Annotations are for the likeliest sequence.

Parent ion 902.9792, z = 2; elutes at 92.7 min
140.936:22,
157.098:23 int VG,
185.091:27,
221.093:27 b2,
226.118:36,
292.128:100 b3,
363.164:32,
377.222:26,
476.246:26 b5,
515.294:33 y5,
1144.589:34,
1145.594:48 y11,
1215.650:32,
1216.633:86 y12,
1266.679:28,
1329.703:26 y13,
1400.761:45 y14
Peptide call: YGAIALASSLDQ[Deamidated]VGPVSR
Estimated confidence: 80%
Not ruled out: none
Precursor neutral mass: 1803.944 Da

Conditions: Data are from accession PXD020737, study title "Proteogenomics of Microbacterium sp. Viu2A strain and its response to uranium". The sample was sourced from Microbacterium sp. Digest: trypsin. Acquisition was done on Q Exactive HF.